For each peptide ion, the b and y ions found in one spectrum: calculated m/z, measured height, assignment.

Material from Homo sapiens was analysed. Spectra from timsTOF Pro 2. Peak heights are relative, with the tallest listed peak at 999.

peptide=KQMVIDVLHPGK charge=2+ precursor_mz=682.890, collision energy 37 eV
1. 301.1870 (I=999) "y3+"
2. 388.2013 (I=119) "b3+"
3. 438.2459 (I=491) "y4+"
4. 487.2697 (I=157) "b4+"
5. 551.3300 (I=320) "y5+"
6. 600.3538 (I=150) "b5+"
7. 650.3984 (I=157) "y6+"
8. 715.3807 (I=37) "b6+"
9. 765.4254 (I=409) "y7+"
10. 814.4492 (I=225) "b7+"
11. 878.5094 (I=399) "y8+"
12. 927.5332 (I=157) "b8+"
13. 977.5778 (I=293) "y9+"
14. 1064.5922 (I=232) "b9+"
15. 1108.6183 (I=164) "y10+"
16. 1218.6664 (I=157) "b11+"
17. 1236.6769 (I=157) "y11+"

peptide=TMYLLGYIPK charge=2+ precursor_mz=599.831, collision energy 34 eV
1. 244.1656 (I=717) "y2+"
2. 396.1588 (I=999) "b3+"
3. 509.2428 (I=485) "b4+"
4. 520.3130 (I=384) "y4+"
5. 577.3344 (I=326) "y5+"
6. 690.4185 (I=492) "y6+"
7. 803.5026 (I=290) "y7+"
8. 955.4957 (I=434) "b8+"
9. 966.5659 (I=355) "y8+"
10. 1097.6063 (I=268) "y9+"

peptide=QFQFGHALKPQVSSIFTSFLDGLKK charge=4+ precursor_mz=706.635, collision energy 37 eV
1. 275.2078 (I=328) "y2+"
2. 276.1343 (I=484) "b2+"
3. 373.1745 (I=999) "b6++"
4. 388.2918 (I=507) "y3+"
5. 404.1928 (I=851) "b3+"
6. 408.6930 (I=273) "b7++"
7. 410.7500 (I=929) "y7++"
8. 445.3133 (I=406) "y4+"
9. 551.2612 (I=250) "b4+"
10. 560.3402 (I=351) "y5+"
11. 578.3240 (I=414) "y10++"
12. 608.2827 (I=585) "b5+"
13. 641.8382 (I=749) "b11++"
14. 673.4243 (I=437) "y6+"
15. 678.3821 (I=570) "y12++"
16. 745.3416 (I=359) "b6+"
17. 778.4044 (I=476) "b14++"
18. 816.3787 (I=445) "b7+"
19. 820.4927 (I=741) "y7+"
20. 834.9465 (I=601) "b15++"
21. 835.4616 (I=617) "y15++"
22. 883.9880 (I=632) "y16++"
23. 907.5247 (I=921) "y8+"
24. 908.4807 (I=570) "b16++"
25. 929.4628 (I=468) "b8+"
26. 1002.5205 (I=453) "b18++"
27. 1008.5724 (I=671) "y9+"
28. 1057.5577 (I=297) "b9+"
29. 1155.6409 (I=414) "y10+"
30. 1355.7570 (I=421) "y12+"
31. 1442.7889 (I=195) "y13+"

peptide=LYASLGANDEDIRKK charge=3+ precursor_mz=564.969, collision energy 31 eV
1. 330.2136 (I=990) "y5++"
2. 435.2238 (I=519) "b4+"
3. 544.3929 (I=528) "y4+"
4. 573.2991 (I=565) "y10++"
5. 605.3293 (I=396) "b6+"
6. 629.8411 (I=377) "y11++"
7. 659.4199 (I=490) "y5+"
8. 673.3572 (I=999) "y12++"
9. 708.8757 (I=877) "y13++"
10. 788.4625 (I=584) "y6+"
11. 790.4073 (I=641) "y14++"
12. 790.4094 (I=820) "b8+"
13. 1017.5323 (I=226) "y8+"
14. 1088.5695 (I=481) "y9+"
15. 1145.5909 (I=405) "y10+"

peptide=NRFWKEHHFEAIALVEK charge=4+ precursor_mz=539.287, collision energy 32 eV
1. 244.6576 (I=129) "y4++"
2. 271.1513 (I=560) "b2+"
3. 276.1554 (I=367) "y2+"
4. 366.7007 (I=999) "b5++"
5. 375.2238 (I=568) "y3+"
6. 418.2197 (I=467) "b3+"
7. 488.3079 (I=417) "y4+"
8. 499.7514 (I=560) "b7++"
9. 559.3450 (I=525) "y5+"
10. 568.2808 (I=144) "b8++"
11. 604.2990 (I=905) "b4+"
12. 641.8151 (I=841) "b9++"
13. 672.4291 (I=144) "y6+"
14. 706.3364 (I=539) "b10++"
15. 732.3940 (I=704) "b5+"
16. 741.8549 (I=877) "b11++"
17. 798.3969 (I=589) "b12++"
18. 833.9155 (I=137) "b13++"
19. 861.4366 (I=187) "b6+"
20. 872.5088 (I=244) "y8+"
21. 998.4955 (I=72) "b7+"

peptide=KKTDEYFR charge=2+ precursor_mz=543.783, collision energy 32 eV
1. 257.1972 (I=597) "b2+"
2. 358.2449 (I=292) "b3+"
3. 485.2507 (I=366) "y3+"
4. 614.2933 (I=219) "y4+"
5. 729.3203 (I=274) "y5+"
6. 830.3679 (I=999) "y6+"
7. 912.4462 (I=292) "b7+"
8. 958.4629 (I=402) "y7+"

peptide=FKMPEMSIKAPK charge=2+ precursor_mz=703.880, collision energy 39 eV
1. 244.1656 (I=411) "y2+"
2. 276.1707 (I=886) "b2+"
3. 315.2027 (I=122) "y3+"
4. 407.2112 (I=999) "b3+"
5. 443.2976 (I=134) "y4+"
6. 643.4138 (I=189) "y6+"
7. 774.4542 (I=541) "y7+"
8. 903.4968 (I=416) "y8+"
9. 1000.5496 (I=361) "y9+"
10. 1092.5580 (I=76) "b9+"
11. 1131.5901 (I=92) "y10+"
12. 1163.5951 (I=306) "b10+"

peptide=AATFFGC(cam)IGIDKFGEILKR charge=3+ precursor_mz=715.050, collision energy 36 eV
1. 244.1292 (I=492) "b3+"
2. 391.1976 (I=287) "b4+"
3. 416.2980 (I=374) "y3+"
4. 495.8084 (I=456) "y8++"
5. 538.2660 (I=507) "b5+"
6. 609.8639 (I=999) "y10++"
7. 638.3746 (I=446) "y11++"
8. 694.9166 (I=692) "y12++"
9. 715.4461 (I=543) "y6+"
10. 774.9319 (I=143) "y13++"
11. 803.4427 (I=440) "y14++"
12. 862.5145 (I=246) "y7+"
13. 876.9769 (I=369) "y15++"
14. 950.5111 (I=569) "y16++"
15. 990.6095 (I=312) "y8+"
16. 1001.0350 (I=282) "y17++"
17. 1036.5535 (I=364) "y18++"
18. 1105.6365 (I=271) "y9+"
19. 1275.7419 (I=215) "y11+"

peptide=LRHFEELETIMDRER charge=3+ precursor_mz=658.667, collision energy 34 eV
1. 342.1848 (I=493) "b5++"
2. 406.7061 (I=563) "b6++"
3. 460.7346 (I=999) "y7++"
4. 463.2481 (I=608) "b7++"
5. 525.2559 (I=634) "y8++"
6. 527.7695 (I=480) "b8++"
7. 554.3198 (I=474) "b4+"
8. 575.2896 (I=359) "y4+"
9. 578.2933 (I=359) "b9++"
10. 581.7979 (I=538) "y9++"
11. 646.3192 (I=448) "y10++"
12. 706.3301 (I=179) "y5+"
13. 812.4050 (I=826) "b6+"
14. 852.9041 (I=563) "y13++"
15. 900.4409 (I=512) "b14++"
16. 1514.7308 (I=282) "b12+"

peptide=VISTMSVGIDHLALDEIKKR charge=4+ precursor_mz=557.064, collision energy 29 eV
1. 213.1598 (I=471) "b2+"
2. 303.2139 (I=362) "y2+"
3. 394.7349 (I=492) "y6++"
4. 401.2395 (I=585) "b4+"
5. 431.3089 (I=124) "y3+"
6. 451.2769 (I=109) "y7++"
7. 486.7955 (I=347) "y8++"
8. 543.3375 (I=243) "y9++"
9. 544.3929 (I=300) "y4+"
10. 611.8669 (I=875) "y10++"
11. 619.3120 (I=368) "b6+"
12. 669.3804 (I=492) "y11++"
13. 673.4355 (I=212) "y5+"
14. 725.9225 (I=352) "y12++"
15. 754.4332 (I=564) "y13++"
16. 788.4625 (I=362) "y6+"
17. 803.9674 (I=539) "y14++"
18. 847.4834 (I=642) "y15++"
19. 901.5466 (I=326) "y7+"
20. 913.0037 (I=999) "y16++"
21. 963.5275 (I=305) "y17++"
22. 972.5837 (I=290) "y8+"
23. 1007.0435 (I=295) "y18++"
24. 1085.6677 (I=347) "y9+"
25. 1222.7267 (I=228) "y10+"
26. 1337.7535 (I=347) "y11+"

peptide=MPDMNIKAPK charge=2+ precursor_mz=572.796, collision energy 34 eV
1. 244.1656 (I=465) "y2+"
2. 315.2027 (I=368) "y3+"
3. 344.1275 (I=379) "b3+"
4. 443.2976 (I=718) "y4+"
5. 475.1679 (I=448) "b4+"
6. 556.3817 (I=247) "y5+"
7. 589.2109 (I=465) "b5+"
8. 670.4246 (I=304) "y6+"
9. 702.2949 (I=396) "b6+"
10. 801.4651 (I=482) "y7+"
11. 830.3899 (I=144) "b7+"
12. 901.4270 (I=218) "b8+"
13. 916.4921 (I=448) "y8+"
14. 1013.5448 (I=999) "y9+"

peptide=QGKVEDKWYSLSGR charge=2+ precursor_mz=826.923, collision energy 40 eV
1. 319.1725 (I=439) "y3+"
2. 519.2885 (I=999) "y5+"
3. 542.2933 (I=283) "b5+"
4. 682.3519 (I=385) "y6+"
5. 868.4312 (I=405) "y7+"
6. 996.5261 (I=425) "y8+"
7. 1111.5531 (I=236) "y9+"
8. 1240.5957 (I=155) "y10+"

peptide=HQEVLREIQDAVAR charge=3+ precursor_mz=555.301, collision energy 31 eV
1. 266.1248 (I=409) "b2+"
2. 345.2245 (I=226) "y3+"
3. 395.1674 (I=260) "b3+"
4. 416.2616 (I=696) "y4+"
5. 494.2358 (I=348) "b4+"
6. 529.2911 (I=679) "y9++"
7. 531.2885 (I=436) "y5+"
8. 585.8331 (I=502) "y10++"
9. 624.8202 (I=370) "b10++"
10. 635.3673 (I=370) "y11++"
11. 659.3471 (I=265) "y6+"
12. 660.3387 (I=524) "b11++"
13. 699.8886 (I=999) "y12++"
14. 745.3915 (I=381) "b13++"
15. 763.9179 (I=761) "y13++"
16. 772.4312 (I=260) "y7+"
17. 892.4636 (I=513) "b7+"
18. 901.4738 (I=281) "y8+"